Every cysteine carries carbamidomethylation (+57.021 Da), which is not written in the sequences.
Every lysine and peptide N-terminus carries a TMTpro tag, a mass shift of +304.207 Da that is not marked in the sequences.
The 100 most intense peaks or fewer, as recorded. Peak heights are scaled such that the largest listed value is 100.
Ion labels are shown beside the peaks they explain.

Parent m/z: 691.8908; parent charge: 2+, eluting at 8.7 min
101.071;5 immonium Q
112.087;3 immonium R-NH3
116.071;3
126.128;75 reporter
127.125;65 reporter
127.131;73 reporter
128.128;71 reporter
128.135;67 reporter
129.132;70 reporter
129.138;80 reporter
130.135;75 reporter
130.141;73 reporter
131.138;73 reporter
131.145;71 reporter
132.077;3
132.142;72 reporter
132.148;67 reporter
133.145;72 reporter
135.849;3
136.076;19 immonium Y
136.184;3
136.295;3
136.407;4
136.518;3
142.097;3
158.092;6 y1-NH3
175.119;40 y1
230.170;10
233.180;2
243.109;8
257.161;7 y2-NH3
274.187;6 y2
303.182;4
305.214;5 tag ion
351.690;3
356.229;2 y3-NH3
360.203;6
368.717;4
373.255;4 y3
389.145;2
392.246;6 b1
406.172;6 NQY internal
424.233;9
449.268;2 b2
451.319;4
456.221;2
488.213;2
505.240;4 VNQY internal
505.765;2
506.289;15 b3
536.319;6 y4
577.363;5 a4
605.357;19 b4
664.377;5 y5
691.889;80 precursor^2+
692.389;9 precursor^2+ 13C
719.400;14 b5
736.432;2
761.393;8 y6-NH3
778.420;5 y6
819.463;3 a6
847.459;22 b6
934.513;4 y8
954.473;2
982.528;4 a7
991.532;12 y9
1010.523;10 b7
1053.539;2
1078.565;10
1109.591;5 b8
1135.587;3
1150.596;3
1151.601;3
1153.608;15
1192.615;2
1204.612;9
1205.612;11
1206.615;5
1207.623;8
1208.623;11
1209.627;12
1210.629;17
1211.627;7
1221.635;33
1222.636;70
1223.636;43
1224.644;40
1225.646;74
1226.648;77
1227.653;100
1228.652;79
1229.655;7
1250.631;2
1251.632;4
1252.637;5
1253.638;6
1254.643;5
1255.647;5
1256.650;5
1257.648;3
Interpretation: SGGVNQYVVR [99%]
Modified residues: only the fixed ones; Formula: C54[13C]7H100N16[15N]2O18; Calculated mass: 1381.7639 Da; Precursor error: +2.3 ppm; Bonds covered: 9 of 9; Protein match: Condensin complex subunit 1 (Ncapd2, Q8K2Z4); Protein positions: 20-29; Organism: Mus musculus

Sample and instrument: Species: Mus musculus. Sample conditions: material: hematopoietic progenitor cells; extract: total proteome; mixed genotypes: Csnk1a1 wild type, heterozygous floxed, haploinsufficient, E98V mutant; fraction: 28. Protein digestion was performed with trypsin. MS instrument: Orbitrap Exploris 480 | fragmentation: HCD.